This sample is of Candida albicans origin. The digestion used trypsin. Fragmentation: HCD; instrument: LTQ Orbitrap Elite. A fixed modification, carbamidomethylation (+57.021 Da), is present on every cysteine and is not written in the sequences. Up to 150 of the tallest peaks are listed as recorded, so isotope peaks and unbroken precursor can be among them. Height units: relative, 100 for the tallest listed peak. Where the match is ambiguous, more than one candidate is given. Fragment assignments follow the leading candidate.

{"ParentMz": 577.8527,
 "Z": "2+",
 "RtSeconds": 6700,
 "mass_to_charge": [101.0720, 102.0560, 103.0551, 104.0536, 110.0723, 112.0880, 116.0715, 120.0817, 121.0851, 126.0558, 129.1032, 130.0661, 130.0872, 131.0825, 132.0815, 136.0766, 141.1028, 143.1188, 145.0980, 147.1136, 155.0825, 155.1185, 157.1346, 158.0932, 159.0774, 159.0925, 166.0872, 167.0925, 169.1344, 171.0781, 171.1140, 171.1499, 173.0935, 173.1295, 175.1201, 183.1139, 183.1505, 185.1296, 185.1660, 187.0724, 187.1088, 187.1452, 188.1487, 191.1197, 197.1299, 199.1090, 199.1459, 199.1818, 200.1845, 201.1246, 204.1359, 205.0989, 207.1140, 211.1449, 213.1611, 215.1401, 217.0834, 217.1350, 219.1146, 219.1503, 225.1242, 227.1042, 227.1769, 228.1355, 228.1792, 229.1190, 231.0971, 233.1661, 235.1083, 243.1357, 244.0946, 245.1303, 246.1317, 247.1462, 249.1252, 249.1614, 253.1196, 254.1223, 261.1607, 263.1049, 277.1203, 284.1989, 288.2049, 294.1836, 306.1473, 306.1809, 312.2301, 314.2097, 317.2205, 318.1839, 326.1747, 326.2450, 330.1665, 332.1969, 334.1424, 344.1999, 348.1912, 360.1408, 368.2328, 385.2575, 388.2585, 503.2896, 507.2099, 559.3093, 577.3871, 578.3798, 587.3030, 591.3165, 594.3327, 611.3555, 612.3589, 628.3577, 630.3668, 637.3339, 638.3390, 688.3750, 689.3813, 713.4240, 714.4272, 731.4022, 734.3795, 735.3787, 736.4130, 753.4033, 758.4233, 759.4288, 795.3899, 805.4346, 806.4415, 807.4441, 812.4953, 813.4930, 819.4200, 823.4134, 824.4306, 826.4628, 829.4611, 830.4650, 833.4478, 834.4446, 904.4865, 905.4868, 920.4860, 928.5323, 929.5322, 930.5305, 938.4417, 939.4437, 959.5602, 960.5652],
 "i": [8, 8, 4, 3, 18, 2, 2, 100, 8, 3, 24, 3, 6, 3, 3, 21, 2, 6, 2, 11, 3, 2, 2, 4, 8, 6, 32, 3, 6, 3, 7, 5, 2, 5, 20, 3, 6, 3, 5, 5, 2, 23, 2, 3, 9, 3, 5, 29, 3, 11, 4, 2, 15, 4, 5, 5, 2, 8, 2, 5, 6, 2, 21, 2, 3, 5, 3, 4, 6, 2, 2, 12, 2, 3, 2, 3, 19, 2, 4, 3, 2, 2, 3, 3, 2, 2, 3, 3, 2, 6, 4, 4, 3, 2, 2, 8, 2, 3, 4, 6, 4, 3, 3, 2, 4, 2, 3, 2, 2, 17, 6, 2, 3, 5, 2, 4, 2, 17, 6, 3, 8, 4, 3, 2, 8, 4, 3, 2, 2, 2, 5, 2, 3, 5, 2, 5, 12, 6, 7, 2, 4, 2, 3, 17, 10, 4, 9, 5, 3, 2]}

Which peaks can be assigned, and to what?
imm E 102.0560, imm R-NH3 112.0880, imm F 120.0817, imm F iso1 121.0851, y1-NH3 158.0932, y1 175.1201, a2 199.1818, a2 iso1 200.1845, b2 227.1769, b2 iso1 228.1792, int IVA 284.1989, y2 288.2049, y5++ 306.1809, int VAF 318.1839, b3 326.2450, y3-NH3 368.2328, y3 385.2575, y5-NH3 594.3327, y5 611.3555, y5 iso1 612.3589, y6 758.4233, y6 iso1 759.4288, y7 829.4611, y7 iso1 830.4650, y8 928.5323, y8 iso1 929.5322, y8 iso2 930.5305

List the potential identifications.
IIVAFPEPLR, 0.99
Likely also present: VPFVPLDLGAK/2 at m/z 578.34, with y1 147.1136, b2 197.1299, b3 344.1999, y4 388.2585, y5 503.2896, y7 713.4240, y8 812.4953, y9 959.5602